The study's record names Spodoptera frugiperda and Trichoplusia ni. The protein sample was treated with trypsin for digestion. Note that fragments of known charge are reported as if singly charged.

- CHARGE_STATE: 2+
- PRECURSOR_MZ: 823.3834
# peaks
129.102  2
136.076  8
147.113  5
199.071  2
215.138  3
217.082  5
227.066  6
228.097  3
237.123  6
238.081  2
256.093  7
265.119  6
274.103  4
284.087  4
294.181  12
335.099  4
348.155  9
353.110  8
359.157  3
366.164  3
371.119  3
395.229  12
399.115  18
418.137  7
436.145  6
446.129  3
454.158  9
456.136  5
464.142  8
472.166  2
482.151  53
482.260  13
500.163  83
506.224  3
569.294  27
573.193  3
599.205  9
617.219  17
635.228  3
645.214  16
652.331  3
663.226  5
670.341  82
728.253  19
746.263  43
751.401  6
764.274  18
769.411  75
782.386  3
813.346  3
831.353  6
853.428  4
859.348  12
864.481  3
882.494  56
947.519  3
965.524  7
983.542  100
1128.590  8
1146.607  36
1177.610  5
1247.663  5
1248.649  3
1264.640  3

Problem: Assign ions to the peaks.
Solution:
m/z 147.113: y1+
m/z 294.181: y2+
m/z 395.229: y3+
m/z 482.260: y4+
m/z 569.294: y5+
m/z 670.341: y6+
m/z 769.411: y7+
m/z 882.494: y8+
m/z 983.542: y9+
m/z 1146.607: y10+
m/z 1247.663: y11+
m/z 227.066: b2+
m/z 284.087: b3+
m/z 399.115: b4+
m/z 500.163: b5+
m/z 663.226: b6+
m/z 764.274: b7+
m/z 129.102: y1-H2O+
m/z 652.331: y6-H2O+
m/z 751.401: y7-H2O+
m/z 864.481: y8-H2O+
m/z 965.524: y9-H2O+
m/z 1128.590: y10-H2O+
m/z 482.151: b5-H2O+
m/z 645.214: b6-H2O+
m/z 746.263: b7-H2O+
m/z 859.348: b8-H2O+
m/z 199.071: a2+
m/z 256.093: a3+
m/z 371.119: a4+
m/z 472.166: a5+
m/z 635.228: a6+
m/z 215.138: TL internal
m/z 217.082: DT internal
m/z 237.123: TY-CO internal
m/z 265.119: TY internal
m/z 274.103: GDT internal
m/z 348.155: TYT-H2O internal
m/z 366.164: TYT internal
m/z 136.076: immonium Y

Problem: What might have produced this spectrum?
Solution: [-17.0265]-QDGDTYTLVTSSTFK
Confidence: confident

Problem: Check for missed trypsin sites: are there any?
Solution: No.

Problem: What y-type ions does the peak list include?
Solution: y1, y2, y3, y4, y5, y6, y7, y8, y9, y10 and y11.

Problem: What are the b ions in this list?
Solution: b2, b3, b4, b5, b6 and b7.